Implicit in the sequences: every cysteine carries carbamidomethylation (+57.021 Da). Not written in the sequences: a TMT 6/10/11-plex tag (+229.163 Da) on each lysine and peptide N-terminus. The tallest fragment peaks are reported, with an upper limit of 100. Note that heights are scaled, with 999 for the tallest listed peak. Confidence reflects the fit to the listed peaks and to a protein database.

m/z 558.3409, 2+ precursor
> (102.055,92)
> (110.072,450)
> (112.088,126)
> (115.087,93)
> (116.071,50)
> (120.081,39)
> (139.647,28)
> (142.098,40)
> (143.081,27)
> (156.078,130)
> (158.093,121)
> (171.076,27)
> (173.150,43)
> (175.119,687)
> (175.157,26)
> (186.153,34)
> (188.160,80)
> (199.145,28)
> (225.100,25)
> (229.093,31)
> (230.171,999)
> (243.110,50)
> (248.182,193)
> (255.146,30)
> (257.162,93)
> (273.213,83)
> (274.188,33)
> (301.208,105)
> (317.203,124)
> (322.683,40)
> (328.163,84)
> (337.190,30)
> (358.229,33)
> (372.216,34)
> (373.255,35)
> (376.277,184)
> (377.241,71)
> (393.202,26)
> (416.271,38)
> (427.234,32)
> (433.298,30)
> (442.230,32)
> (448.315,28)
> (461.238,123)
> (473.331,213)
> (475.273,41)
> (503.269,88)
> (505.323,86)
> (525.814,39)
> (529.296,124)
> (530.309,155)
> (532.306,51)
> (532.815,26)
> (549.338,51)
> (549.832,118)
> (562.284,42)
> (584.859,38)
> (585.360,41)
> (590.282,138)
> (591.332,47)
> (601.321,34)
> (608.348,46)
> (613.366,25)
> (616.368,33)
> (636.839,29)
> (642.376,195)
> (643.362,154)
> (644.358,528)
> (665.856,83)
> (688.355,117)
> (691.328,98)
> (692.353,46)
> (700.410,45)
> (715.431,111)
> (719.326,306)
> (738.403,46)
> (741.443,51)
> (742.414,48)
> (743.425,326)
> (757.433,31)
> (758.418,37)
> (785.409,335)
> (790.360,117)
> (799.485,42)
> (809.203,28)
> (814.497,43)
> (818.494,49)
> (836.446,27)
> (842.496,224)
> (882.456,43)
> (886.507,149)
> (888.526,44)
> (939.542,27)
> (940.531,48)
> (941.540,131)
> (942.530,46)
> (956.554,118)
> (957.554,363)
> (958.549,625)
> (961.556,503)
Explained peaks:
| m/z | ion |
|---|---|
| 230.171 | intact tag |
| 175.119 | y1 |
| 644.358 | b4 |
| 743.425 | b5 |
| 842.496 | b6 |
| 530.309 | b3 |
| 112.088 | imm. R-NH3 |
| 317.203 | b1 |
| 158.093 | y1-NH3 |
| 549.832 | parent-NH3++ |
| 715.431 | a5 |
| 257.162 | y2-NH3 |
| 328.163 | VNN internal |
| 549.338 | parent-H2O++ |
| 700.410 | y6 |
| 814.497 | a6 |
| 799.485 | y7 |
| 416.271 | b2 |
| 373.255 | y3 |
| 274.188 | y2 |
| 427.234 | VNNV internal |
Match: SVNNVVVR
Chance of being right: 0.99
Other possibilities: nothing close
Modified residues: only the fixed ones | Elemental formula: C45[13C]4H87N14[15N]O14 | Calculated monoisotopic mass: 1114.6661 Da | Mass error: +1.0 ppm | Share of listed intensity explained: 35% | Backbone bonds with an ion: 7 of 7 | From protein: Attractin (ATRN, O75882) | Organism: Homo sapiens | Observed mass: 1114.667 Da | Order not shown by the fragments: none

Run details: Sample source (organism): Homo sapiens. The proteins underwent trypsin digestion. The mass spectrometer used was Q Exactive, with HCD as the fragmentation method.